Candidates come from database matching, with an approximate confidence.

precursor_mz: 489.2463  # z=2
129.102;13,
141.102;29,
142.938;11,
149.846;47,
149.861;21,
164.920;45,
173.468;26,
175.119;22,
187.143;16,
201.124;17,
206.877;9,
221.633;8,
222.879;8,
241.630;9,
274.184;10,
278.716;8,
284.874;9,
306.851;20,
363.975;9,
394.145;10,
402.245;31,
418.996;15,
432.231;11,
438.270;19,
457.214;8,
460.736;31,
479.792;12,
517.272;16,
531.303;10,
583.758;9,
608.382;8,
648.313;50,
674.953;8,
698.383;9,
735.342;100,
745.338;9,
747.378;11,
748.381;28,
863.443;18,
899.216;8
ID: K[GG]SMDQVR
Est. probability: 99%
PTMs: a diglycine remnant of ubiquitin on K1 | Calculated mass: 976.4760 Da | Explained intensity: 30% | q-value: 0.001 | Source protein: 2'-5'-oligoadenylate synthase 2 (Oas2, E9Q9A9) | Location: 203-209 | Measured neutral mass: 976.478 Da | Residues the ladder does not order: none
Assignments:
| m/z | ion |
|---|---|
| 175.119 | y1 |
| 274.184 | y2 |
| 402.245 | y3 |
| 517.272 | y4 |
| 648.313 | y5 |
| 735.342 | y6 |

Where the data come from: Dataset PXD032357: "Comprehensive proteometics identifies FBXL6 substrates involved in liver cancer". Sample origin: Mus musculus. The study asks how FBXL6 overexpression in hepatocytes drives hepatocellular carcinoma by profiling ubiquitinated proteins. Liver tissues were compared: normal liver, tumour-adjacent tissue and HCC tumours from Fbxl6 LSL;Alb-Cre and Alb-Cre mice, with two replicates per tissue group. Conditions of this sample: material: liver tissue; health: hepatocellular carcinoma. Enzymatic digestion was performed using trypsin. Instrument: Orbitrap Fusion, HCD.